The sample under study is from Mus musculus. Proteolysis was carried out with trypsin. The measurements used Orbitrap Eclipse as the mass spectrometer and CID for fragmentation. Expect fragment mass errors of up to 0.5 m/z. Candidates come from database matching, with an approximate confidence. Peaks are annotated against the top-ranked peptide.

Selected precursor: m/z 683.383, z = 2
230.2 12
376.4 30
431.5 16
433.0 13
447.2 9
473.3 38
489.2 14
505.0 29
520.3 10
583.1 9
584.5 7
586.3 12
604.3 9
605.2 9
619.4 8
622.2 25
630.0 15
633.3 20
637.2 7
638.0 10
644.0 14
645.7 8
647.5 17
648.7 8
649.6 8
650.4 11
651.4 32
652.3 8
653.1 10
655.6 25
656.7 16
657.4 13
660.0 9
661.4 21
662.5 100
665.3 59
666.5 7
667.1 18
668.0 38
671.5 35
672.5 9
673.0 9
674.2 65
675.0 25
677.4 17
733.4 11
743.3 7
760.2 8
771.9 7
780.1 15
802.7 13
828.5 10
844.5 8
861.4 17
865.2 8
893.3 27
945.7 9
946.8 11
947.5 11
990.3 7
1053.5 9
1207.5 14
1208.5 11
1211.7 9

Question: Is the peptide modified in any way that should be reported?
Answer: Yep: a TMT 6/10/11-plex tag on the N-terminus, carbamidomethylation on C1 and a TMT 6/10/11-plex tag on K7.

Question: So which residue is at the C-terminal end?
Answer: Residue: lysine (K).

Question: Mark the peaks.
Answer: 376.4 (y1 +K[TMT6plex]), 473.3 (y2 +P), 586.3 (y3 +L), 733.4 (y4 +F), 861.4 (y5 +Q), 505.0 (b2 +[TMT6plex]-C[Carbamidomethyl]D), 633.3 (b3 +Q), 780.1 (b4 +F), 893.3 (b5 +L), 990.3 (b6 +P), 865.2 (a5), 674.2 (precursor-H2O^2)

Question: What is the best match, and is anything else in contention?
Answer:
1. [TMT6plex]-C[Carbamidomethyl]DQFLPK[TMT6plex] - 0.99